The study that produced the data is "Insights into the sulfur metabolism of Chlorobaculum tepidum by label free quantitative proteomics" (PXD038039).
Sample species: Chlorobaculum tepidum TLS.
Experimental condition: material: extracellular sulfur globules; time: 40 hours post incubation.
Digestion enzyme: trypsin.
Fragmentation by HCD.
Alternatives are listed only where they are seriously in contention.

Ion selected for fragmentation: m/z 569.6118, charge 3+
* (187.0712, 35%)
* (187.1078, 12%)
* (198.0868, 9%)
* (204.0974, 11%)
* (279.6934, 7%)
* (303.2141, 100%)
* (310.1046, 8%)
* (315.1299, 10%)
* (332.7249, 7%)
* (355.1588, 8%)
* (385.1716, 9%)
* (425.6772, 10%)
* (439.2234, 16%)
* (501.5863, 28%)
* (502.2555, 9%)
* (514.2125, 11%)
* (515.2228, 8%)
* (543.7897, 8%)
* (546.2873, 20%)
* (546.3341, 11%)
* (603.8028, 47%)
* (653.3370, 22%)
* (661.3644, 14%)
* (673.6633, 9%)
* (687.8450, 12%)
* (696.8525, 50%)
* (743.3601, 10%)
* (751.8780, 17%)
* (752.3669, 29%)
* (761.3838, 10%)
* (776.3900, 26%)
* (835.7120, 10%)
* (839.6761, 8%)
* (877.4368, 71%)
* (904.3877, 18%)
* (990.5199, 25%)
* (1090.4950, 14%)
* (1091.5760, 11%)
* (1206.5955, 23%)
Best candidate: DAQSVDTLTDDKDKR (prob. 0.99)
Chemical formula: C68H115N21O30; Theoretical neutral mass: 1705.8119 Da; Explained intensity: 72%; Neutral mass: 1705.814 Da
Identified fragments:
m/z 187.0712: b2+
m/z 187.1078: int(SV)
m/z 303.2141: y2+
m/z 315.1299: b3+
m/z 439.2234: y7++
m/z 546.2873: y9++
m/z 546.3341: y4+
m/z 603.8028: y10++
m/z 653.3370: y11++
m/z 661.3644: y5+
m/z 687.8450: y12-H2O++
m/z 696.8525: y12++
m/z 751.8780: y13-H2O++
m/z 752.3669: y13-NH3++
m/z 776.3900: y6+
m/z 877.4368: y7+
m/z 990.5199: y8+
m/z 1091.5760: y9+
m/z 1206.5955: y10+